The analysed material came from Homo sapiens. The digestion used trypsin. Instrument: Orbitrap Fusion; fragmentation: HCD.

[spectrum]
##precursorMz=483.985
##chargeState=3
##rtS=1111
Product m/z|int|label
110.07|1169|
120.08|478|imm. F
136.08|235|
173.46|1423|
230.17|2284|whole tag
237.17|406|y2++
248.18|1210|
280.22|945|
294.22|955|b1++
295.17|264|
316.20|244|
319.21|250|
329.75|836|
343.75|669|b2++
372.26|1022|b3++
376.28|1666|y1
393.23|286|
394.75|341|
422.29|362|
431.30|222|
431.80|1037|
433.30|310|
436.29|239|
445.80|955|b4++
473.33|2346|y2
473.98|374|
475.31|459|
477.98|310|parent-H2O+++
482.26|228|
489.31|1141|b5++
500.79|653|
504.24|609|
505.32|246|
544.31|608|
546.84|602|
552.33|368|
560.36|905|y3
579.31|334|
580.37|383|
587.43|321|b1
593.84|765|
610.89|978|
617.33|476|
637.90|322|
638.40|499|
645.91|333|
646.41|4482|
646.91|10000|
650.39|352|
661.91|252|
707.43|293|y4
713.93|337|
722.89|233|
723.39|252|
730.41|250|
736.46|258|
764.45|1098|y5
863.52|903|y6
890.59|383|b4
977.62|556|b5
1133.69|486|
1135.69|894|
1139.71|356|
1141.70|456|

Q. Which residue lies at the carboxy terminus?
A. The residue is lysine (K).

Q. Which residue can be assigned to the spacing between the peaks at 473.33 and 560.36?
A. The spacing of 87.03 matches serine (S), whose residue mass is 87.03.

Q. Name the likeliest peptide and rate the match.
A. (+229.16)-K(+229.16)VGFSPK(+229.16)
Estimated probability: 99%